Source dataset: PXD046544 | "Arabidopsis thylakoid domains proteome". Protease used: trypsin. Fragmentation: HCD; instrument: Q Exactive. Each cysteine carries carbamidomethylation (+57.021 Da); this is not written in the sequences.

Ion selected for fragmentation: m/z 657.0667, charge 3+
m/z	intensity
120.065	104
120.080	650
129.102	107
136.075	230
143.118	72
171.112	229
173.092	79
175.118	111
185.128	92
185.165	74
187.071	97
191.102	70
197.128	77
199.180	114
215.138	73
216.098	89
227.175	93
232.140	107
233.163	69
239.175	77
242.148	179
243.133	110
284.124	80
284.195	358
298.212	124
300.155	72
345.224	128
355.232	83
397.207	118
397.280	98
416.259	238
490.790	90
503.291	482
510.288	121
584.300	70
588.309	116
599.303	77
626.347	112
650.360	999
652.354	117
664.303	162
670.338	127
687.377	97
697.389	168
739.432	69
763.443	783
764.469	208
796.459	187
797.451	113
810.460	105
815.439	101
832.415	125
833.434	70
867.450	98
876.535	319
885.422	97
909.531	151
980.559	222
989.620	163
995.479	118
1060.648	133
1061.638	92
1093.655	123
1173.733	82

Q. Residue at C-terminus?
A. Arginine (R)

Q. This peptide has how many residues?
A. Length: 20 residues.

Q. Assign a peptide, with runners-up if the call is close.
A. VALLAGGDVLALLIFSAIGR - very high

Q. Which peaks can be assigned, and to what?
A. 120.080 imm. F, 143.118 a(2), 171.112 b(2), 175.118 y(1), 185.128 internal AL, 199.180 internal LL-CO, 227.175 internal LL, 232.140 y(2), 242.148 internal LAG, 284.195 b(3), 298.212 internal ALL, 345.224 y(3), 355.232 internal LLAG, 397.280 b(4), 416.259 y(4), 503.291 y(5), 650.360 y(6), 697.389 b(8), 763.443 y(7), 796.459 b(9), 876.535 y(8), 909.531 b(10), 989.620 y(9), 1060.648 y(10), 1093.655 b(12), 1173.733 y(11)